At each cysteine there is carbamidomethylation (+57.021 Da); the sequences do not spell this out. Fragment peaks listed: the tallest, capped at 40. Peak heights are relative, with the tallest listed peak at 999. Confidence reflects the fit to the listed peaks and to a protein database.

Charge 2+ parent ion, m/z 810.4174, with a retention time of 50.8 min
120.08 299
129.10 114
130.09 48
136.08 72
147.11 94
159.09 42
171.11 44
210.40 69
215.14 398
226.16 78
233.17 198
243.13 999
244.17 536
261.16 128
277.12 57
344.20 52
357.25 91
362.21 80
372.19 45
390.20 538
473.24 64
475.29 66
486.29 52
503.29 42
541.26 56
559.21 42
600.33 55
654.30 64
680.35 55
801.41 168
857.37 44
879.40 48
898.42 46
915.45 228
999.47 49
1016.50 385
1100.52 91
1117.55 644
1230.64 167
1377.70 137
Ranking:
* LEFLTTNSNNELPK (high)
Elemental formula: C71H114N18O25 | Share of listed intensity explained: 91% | Bond coverage: 11 of 13 | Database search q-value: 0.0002 | Source protein: Uncharacterized protein CG3556-like (LOC116294067, A0A6P8HQS4) | Measured neutral mass: 1618.820 Da
Assignments: 147.11 [y1] | 244.17 [y2] | 357.25 [y3] | 486.29 [y4] | 600.33 [y5] | 801.41 [y7] | 915.45 [y8] | 1016.50 [y9] | 1117.55 [y10] | 1230.64 [y11] | 1377.70 [y12] | 243.13 [b2] | 390.20 [b3] | 503.29 [b4] | 129.10 [y1-H2O] | 130.09 [y1-NH3] | 226.16 [y2-H2O] | 898.42 [y8-NH3] | 999.47 [y9-NH3] | 1100.52 [y10-NH3] | 680.35 [y12-H2O^2] | 372.19 [b3-H2O] | 215.14 [a2] | 362.21 [a3] | 475.29 [a4] | 233.17 [FL-CO internal] | 261.16 [FL internal] | 277.12 [EF internal] | 120.08 [imm F]

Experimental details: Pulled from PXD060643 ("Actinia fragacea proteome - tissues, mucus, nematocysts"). Sample organism: Actinia fragacea. Proteins were digested with trypsin. Acquired on Q Exactive HF with HCD.